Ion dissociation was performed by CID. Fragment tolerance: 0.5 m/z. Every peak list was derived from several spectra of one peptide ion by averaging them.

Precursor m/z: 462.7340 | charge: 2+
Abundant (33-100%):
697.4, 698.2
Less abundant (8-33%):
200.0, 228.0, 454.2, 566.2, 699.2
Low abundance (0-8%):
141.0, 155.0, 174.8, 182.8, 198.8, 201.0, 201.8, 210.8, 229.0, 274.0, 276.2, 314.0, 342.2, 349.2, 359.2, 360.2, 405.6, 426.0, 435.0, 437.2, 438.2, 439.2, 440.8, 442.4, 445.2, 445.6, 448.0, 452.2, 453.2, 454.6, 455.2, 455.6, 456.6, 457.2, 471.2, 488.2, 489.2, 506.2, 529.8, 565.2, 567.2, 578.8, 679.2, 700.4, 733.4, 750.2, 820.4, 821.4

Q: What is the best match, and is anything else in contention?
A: NIMEYVR
Match probability: 99%

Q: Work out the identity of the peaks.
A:
| m/z | ion |
|---|---|
| 437.2 | y(3) |
| 566.2 | y(4) |
| 697.4 | y(5) |
| 228.0 | b(2) |
| 359.2 | b(3) |
| 488.2 | b(4) |
| 200.0 | a(2) |
| 489.2 | b(4) 13C |
| 567.2 | y(4) 13C |

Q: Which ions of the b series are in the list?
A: b2, b3 and b4.

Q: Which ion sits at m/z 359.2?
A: The peak at m/z 359.2 is assigned to b(3), which represents the first 3 residues (NIM), charge 1+.